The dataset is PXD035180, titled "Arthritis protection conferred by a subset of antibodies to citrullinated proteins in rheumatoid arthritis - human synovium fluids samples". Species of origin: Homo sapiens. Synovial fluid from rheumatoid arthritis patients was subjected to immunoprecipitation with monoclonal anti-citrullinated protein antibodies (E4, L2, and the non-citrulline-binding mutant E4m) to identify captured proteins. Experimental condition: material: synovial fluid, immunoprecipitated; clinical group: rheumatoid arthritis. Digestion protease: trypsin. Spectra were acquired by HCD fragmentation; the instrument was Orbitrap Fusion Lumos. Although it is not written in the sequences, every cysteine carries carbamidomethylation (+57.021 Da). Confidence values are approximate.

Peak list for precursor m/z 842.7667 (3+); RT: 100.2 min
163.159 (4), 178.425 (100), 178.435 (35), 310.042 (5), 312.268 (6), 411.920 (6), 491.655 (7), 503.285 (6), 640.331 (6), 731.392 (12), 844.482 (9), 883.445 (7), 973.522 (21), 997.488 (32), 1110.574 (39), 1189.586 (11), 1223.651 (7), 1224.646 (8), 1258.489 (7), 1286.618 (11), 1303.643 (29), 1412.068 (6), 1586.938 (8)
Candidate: [Carbamyl]-NFVASHIANILNSEELDIQDLK (0.30); or anything else (0.70)
What each peak is: b10 (1110.574) | b9 (997.488) | y11 (1303.643) | y8 (973.522) | y6 (731.392) | y11-NH3 (1286.618) | y7 (844.482) | b11 M+1 (1224.646) | b11 (1223.651) | b8 (883.445) | y4 (503.285)